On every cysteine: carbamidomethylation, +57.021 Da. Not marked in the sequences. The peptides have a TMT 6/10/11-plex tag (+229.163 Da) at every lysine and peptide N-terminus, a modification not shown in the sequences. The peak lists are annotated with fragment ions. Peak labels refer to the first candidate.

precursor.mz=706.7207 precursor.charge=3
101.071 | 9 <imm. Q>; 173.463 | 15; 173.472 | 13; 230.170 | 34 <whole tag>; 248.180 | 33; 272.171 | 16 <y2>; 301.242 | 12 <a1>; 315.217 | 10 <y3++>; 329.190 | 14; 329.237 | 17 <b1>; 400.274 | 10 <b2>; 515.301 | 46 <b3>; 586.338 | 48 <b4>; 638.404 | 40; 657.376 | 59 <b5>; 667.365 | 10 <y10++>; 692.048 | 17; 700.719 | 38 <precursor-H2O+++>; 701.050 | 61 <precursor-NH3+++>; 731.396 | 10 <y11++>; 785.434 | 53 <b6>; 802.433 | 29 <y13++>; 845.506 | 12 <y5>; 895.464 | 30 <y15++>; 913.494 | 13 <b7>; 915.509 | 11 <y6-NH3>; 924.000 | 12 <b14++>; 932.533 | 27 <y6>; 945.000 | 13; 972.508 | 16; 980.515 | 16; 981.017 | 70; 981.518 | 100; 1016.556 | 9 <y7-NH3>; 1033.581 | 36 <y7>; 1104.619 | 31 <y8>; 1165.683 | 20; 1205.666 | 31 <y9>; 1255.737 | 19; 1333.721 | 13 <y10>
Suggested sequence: VADAAQQTATSSEKPR (0.99)
Monoisotopic mass: 2117.1482 Da
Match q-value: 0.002
Organism: Chaetomium thermophilum
Neutral mass: 2117.140 Da
Order not fixed by the main ion series: S12-E13, P15-R16

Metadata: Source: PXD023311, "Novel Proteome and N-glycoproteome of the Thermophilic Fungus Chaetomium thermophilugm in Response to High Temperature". Sample: Thermochaetoides thermophila. Sample conditions: strain: CGMCC 3.17990; material: mycelium; medium: CCM medium; time: 3 days growth; temperature: 30, 50 and 55 °C mixed in one TMT set; fraction: 17. Peptides were generated by digestion with trypsin. The fragmentation method was HCD, and the measurements were made on Q Exactive Plus.